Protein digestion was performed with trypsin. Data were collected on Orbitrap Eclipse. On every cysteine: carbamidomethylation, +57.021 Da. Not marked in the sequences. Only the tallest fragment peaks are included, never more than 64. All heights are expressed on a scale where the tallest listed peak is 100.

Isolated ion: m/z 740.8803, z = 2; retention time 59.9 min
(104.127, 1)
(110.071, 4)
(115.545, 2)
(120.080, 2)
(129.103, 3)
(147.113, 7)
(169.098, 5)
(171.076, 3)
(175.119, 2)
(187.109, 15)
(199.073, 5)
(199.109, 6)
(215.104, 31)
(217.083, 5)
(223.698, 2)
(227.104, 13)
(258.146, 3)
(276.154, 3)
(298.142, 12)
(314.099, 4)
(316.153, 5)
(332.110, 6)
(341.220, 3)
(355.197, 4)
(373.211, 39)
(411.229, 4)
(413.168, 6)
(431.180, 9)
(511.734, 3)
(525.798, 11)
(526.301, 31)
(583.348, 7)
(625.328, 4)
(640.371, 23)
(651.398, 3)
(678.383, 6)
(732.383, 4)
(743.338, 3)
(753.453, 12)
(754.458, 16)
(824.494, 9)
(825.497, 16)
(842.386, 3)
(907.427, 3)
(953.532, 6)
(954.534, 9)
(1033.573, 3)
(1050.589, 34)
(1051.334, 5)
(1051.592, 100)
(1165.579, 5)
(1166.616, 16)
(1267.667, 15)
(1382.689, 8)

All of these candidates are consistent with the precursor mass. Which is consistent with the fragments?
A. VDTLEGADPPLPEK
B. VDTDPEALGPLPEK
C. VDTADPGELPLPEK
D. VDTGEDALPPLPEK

(B)
Matched b and y ion counts: 6 for A, 13 for B, 6 for C and 6 for D.

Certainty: 99%
Annotated peaks: 129.103 = y1-H2O | 147.113 = y1 | 187.109 = a2 | 199.073 = internal-DT-H2O | 199.109 = internal-PE-CO | 215.104 = b2 | 217.083 = internal-DT | 227.104 = internal-PE | 258.146 = y2-H2O | 276.154 = y2 | 298.142 = b3-H2O | 314.099 = internal-DTD-H2O | 316.153 = b3 | 332.110 = internal-DTD | 355.197 = y3-H2O | 373.211 = y3 | 411.229 = internal-PEAL | 413.168 = b4-H2O | 431.180 = b4 | 525.798 = y10 2+ | 583.348 = y5 | 625.328 = y12-NH3 2+ | 640.371 = y6 | 753.453 = y7 | 824.494 = y8 | 953.532 = y9 | 1033.573 = y10-NH3 | 1050.589 = y10